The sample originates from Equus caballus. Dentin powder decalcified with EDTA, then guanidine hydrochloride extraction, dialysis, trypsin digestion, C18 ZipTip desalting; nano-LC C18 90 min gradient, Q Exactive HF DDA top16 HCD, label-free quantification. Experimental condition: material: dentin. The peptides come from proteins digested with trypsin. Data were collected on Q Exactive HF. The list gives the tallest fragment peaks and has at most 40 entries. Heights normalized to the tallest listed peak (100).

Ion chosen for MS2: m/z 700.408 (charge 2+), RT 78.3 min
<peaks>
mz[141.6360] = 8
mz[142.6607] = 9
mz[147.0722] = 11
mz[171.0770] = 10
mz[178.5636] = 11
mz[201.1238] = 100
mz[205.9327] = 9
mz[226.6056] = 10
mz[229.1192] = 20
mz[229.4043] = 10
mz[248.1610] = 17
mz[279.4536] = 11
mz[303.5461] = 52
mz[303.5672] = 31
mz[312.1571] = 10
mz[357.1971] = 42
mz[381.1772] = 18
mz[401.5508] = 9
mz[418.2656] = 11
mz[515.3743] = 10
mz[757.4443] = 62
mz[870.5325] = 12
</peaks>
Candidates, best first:
  DLTSILPELGITK [fairly high, 90%]
Modifications: none
Calculated mass: 1398.7970 Da
Share of listed intensity explained: 48%
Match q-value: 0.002
Measured neutral mass: 1398.801 Da
Specificity: one end was not made by the enzyme
Order taken from the database: D1-L2, T3-I5, P7-L9, G10-I11, T12-K13
What each peak is: a(2) at 201.1238; b(2) at 229.1192; y(2) at 248.1610; b(3)-H2O at 312.1571; y(4) at 418.2656; y(7) at 757.4443; y(8) at 870.5325